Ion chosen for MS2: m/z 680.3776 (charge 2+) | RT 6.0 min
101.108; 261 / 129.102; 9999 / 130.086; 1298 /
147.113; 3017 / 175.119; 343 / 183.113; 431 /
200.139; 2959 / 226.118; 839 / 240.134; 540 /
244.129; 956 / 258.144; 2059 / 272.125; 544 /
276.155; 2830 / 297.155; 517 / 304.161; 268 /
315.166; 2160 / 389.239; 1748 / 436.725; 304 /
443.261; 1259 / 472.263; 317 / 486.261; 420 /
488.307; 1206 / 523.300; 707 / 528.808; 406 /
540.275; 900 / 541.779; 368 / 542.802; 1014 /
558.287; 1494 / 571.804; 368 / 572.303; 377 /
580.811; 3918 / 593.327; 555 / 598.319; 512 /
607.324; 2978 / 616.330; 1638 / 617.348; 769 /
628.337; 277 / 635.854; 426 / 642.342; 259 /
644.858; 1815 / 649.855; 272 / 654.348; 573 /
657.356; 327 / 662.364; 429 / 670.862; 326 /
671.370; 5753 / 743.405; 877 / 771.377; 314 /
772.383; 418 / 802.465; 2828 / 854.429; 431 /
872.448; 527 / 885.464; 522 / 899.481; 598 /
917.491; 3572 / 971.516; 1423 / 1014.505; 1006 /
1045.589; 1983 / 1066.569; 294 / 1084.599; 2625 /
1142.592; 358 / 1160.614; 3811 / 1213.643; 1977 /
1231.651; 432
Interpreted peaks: 147.113: y1 +K; 276.155: y2 +E; 389.239: y3 +L; 488.307: y4 +V; 617.348: y5 +E; 1231.651: y10; 616.330: y10++; 743.405: b6; 872.448: b7 +E; 436.725: b7++; 971.516: b8 +V; 486.261: b8++; 1084.599: b9 +L; 542.802: b9++; 1213.643: b10 +E; 607.324: b10++; 129.102: y1-H2O; 130.086: y1-NH3; 258.144: y2-H2O; 854.429: b7-H2O; 598.319: b10-H2O++; 101.108: a1; 671.370: p-H2O++
First choice: KRLSEEEVLEK - tentative, 50% or KRLSEEVELEK - doubtful, 20%
Measured neutral mass: 1358.741 Da

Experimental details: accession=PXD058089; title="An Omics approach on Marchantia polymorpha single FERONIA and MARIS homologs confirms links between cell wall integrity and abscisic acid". Sample organism: Marchantia polymorpha. Conditions of this sample: run type: fraction series; material: thallus with rhizoids; pooled conditions: Tak-1, Tak-2, Mpfer-1, Mpmri-1; extract: strong cation exchange fractionation; fraction: SCX fraction 8. The proteins underwent trypsin digestion. The mass spectrometer used was Q Exactive Plus, with HCD as the fragmentation method.